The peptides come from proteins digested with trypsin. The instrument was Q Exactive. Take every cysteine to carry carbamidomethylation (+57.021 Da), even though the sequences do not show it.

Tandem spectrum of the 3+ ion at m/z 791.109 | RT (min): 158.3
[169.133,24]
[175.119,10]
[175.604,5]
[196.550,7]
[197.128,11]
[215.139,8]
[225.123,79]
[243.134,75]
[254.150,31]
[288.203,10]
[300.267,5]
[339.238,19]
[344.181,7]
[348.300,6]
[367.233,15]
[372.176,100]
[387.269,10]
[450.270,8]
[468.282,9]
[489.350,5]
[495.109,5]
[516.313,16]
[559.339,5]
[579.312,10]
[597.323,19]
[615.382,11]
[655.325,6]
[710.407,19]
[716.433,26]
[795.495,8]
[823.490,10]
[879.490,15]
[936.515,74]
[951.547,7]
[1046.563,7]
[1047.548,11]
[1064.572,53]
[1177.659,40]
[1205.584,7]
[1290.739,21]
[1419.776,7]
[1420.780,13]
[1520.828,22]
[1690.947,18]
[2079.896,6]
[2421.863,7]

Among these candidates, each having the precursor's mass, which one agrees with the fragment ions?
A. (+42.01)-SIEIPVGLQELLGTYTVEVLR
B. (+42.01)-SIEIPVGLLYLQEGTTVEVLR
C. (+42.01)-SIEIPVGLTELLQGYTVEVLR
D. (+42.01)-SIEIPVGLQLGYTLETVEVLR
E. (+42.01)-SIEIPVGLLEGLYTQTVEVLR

C. Matching b and y ions: 11 for A, 10 for B, 16 for C, 10 for D and 10 for E.

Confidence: almost certain
Fragment assignments:
  372.176 b3+
  225.123 b2-H2O+
  243.134 b2+
  936.515 y8+
  1064.572 y9+
  1177.659 y10+
  254.150 internal PVG
  716.433 y6+
  169.133 internal PV-CO
  1520.828 y13+
  1290.739 y11+
  597.323 internal PVGLTE
  1690.947 y15+
  516.313 y4+
  367.233 internal IPVG
  879.490 y7+
  615.382 y5+
  197.128 internal PV
  1047.548 y9-NH3+
  387.269 y3+
  288.203 y2+
  175.119 y1+
  468.282 internal PVGLT
  215.139 a2+
  1419.776 y12+
  344.181 a3+
  1046.563 y9-H2O+